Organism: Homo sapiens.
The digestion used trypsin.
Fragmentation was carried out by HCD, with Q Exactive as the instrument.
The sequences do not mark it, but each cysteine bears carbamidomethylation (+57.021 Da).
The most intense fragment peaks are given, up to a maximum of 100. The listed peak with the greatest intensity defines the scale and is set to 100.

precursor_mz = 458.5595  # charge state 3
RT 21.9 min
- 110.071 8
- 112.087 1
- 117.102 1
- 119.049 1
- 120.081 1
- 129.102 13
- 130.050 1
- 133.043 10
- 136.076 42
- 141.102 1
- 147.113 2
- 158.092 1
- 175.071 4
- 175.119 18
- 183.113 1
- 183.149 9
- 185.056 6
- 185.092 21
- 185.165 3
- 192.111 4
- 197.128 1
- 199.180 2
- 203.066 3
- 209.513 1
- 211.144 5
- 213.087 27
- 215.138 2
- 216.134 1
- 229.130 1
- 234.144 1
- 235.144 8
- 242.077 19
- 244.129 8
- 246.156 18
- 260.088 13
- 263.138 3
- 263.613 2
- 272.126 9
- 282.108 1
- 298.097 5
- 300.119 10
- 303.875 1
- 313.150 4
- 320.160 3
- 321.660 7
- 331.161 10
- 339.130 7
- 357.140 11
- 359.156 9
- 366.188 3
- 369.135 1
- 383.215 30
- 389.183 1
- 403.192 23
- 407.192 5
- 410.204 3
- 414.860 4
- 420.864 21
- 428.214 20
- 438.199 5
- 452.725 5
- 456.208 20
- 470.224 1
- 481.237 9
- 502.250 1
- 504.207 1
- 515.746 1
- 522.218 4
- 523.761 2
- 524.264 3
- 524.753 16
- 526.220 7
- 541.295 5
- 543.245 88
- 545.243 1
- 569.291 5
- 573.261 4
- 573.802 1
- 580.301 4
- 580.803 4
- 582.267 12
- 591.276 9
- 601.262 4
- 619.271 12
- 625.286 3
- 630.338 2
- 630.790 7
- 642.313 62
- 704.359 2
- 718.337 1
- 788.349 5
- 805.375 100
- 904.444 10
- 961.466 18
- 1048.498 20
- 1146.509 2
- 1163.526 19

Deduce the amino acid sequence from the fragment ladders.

Taking the precursor at m/z 458.5595 with its charge of 3+, we get a neutral mass of 1372.657 Da.

y series, C-terminal end first, starting from the mass of water plus a proton (19.018):
y1 175.119: +156.101 = R
y2 246.156: +71.037 = A
y3 383.215: +137.059 = H
y4 543.245: +160.030 = C(+57.02)
y5 642.313: +99.068 = V
y6 805.375: +163.062 = Y
y7 904.444: +99.069 = V
y8 961.466: +57.022 = G
y9 1048.498: +87.032 = S
y10 1163.526: +115.028 = D
Step from the final y ion to the whole peptide (MH+): 210.14 = a gap (could be L/I + P, in either order)

b ions in order from the N-terminus, measured from a proton (1.007):
b2 211.144: +210.137 = a gap (could be L/I + P, in either order)
b? 470.224: +259.080 = a gap (could be C(+57.02) + V, or M + Q, in either order)
b? 569.291: +99.067 = V

The steps fix {210.137}DSGVYVCHAR, where a mass stands for residues that they leave open.

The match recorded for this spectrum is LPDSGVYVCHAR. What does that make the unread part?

- LP: calculated 210.137, observed 210.137
Total: 1372.656 Da calculated, 1372.657 Da from the precursor.

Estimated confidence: 0.99
Peak assignments: imm. H at 110.071 | imm. R-17 at 112.087 | imm. C(cam) at 133.043 | imm. Y at 136.076 | y(1)-17 at 158.092 | internal DS-28 at 175.071 | y(1) at 175.119 | a(2) at 183.149 | internal DS-18 at 185.056 | internal PD-28 at 185.092 | y(3)^2 at 192.111 | internal DS at 203.066 | b(2) at 211.144 | internal PD at 213.087 | y(2)-17 at 229.130 | internal VY-28 at 235.144 | internal DSG-18 at 242.077 | internal SGV at 244.129 | y(2) at 246.156 | internal DSG at 260.088 | internal VY at 263.138 | y(4)-17^2 at 263.613 | y(4)^2 at 272.126 | internal PDS-18 at 282.108 | internal CH at 298.097 | internal PDS at 300.119 | y(5)-17^2 at 313.150 | internal GVY at 320.160 | y(5)^2 at 321.660 | internal PDSG at 357.140 | internal DSGV at 359.156 | y(3)-17 at 366.188 | internal CHA at 369.135 | y(3) at 383.215 | y(6)^2 at 403.192 | internal SGVY at 407.192 | y(11)^3 at 420.864 | y(7)^2 at 452.725 | internal PDSGV at 456.208 | b(5) at 470.224 | y(8)^2 at 481.237 | y(9)-18^2 at 515.746 | y(9)^2 at 524.753 | y(4)-17 at 526.220 | a(6) at 541.295 | y(4) at 543.245 | b(6) at 569.291 | y(10)-18^2 at 573.261 | y(10)^2 at 582.267 | b(11)-18^2 at 591.276 | internal PDSGVY at 619.271 | y(5)-17 at 625.286 | y(11)^2 at 630.790 | y(5) at 642.313 | y(6)-17 at 788.349 | y(6) at 805.375 | y(7) at 904.444 | y(8) at 961.466 | y(9) at 1048.498 | y(10) at 1163.526